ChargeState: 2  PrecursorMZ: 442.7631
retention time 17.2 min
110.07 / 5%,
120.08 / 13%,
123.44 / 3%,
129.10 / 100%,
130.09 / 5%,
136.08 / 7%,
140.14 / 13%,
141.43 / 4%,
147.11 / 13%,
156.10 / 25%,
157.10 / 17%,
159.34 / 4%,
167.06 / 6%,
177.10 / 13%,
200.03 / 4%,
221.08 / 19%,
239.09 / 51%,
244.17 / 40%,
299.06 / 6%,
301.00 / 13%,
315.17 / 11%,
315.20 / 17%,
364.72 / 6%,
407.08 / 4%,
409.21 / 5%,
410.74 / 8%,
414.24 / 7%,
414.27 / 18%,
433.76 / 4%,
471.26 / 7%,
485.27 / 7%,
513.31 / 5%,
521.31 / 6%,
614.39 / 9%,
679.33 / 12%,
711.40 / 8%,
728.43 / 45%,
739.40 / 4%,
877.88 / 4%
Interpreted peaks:
ion	m/z
y(1) +K	147.11
y(2) +P	244.17
y(3) +A	315.20
y(4) +V	414.27
y(5) +K[+72.0211]	614.39
y(6) +N	728.43
y(6)++	364.72
b(2) +GV	157.10
b(4) +NK[+72.0211]	471.26
y(1)-NH3	130.09
y(6)-NH3	711.40
a(2)	129.10
precursor-H2O++	433.76
NK[+72.0211] internal	315.17
VNK[+72.0211] internal	414.24
NK[+72.0211]VA internal	485.27
Hits:
1. GVNK[+72.0211]VAPK, probability 0.90
Precursor mass error: -1.2 ppm
Matched intensity: 57%
Bonds covered: 6 of 7
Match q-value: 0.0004
Order not shown by the fragments: G1-V2

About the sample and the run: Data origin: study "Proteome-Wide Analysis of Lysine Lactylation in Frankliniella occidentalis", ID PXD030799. This sample is of Frankliniella sp. BIOUG14947-G11 origin. Recorded for this sample: material: whole insect; extract: anti-lactyllysine immunoaffinity enrichment. The digestion used trypsin. The instrument was Q Exactive HF, and the fragmentation method was HCD.